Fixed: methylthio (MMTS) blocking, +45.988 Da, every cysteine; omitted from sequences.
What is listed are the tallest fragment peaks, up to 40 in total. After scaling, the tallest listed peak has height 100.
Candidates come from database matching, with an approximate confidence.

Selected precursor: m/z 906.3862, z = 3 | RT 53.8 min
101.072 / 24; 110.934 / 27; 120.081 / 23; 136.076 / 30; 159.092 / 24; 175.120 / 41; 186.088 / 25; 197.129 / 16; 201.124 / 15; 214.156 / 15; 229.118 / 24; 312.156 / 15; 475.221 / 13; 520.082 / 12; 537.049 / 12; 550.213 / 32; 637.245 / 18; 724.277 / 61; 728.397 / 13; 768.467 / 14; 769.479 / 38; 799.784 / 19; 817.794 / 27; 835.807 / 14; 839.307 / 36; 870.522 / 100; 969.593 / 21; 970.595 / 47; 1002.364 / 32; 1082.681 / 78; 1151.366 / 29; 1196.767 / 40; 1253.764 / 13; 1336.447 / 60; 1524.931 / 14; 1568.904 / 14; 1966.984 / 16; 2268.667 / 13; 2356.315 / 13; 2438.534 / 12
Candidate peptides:
1. LDLTYSFLGSQGVGQCYDSSPCER (confidence 0.90)
Molecular formula: C114H173N29O40S4 | Calculated mass: 2716.1277 Da | Matched intensity: 39% | Bond coverage: 9 of 23 | Protein: Basement membrane-specific heparan sulfate proteoglycan core protein (Hspg2, Q05793) | Position in protein: 3404-3427 | Taxon: Mus musculus | Observed mass: 2716.137 Da | Residues whose order the peaks leave open: L1-D2, L3-V13, G14-Q15, P21-E23
Peaks accounted for: 175.120 -> y1, 550.213 -> y4, 637.245 -> y5, 724.277 -> y6, 839.307 -> y7, 1002.364 -> y8, 1151.366 -> y9, 1336.447 -> y11, 229.118 -> b2, 201.124 -> a2, 101.072 -> imm Q, 120.081 -> imm F, 136.076 -> imm Y

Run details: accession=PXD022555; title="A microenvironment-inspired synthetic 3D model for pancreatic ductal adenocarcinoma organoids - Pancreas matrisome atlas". The analysed material came from Mus musculus. Conditions of this sample: strain: C57BL/6; material: pancreas; health: normal; extract: extracellular matrix proteins. Digestion: trypsin. Instrument | Q Exactive HF-X.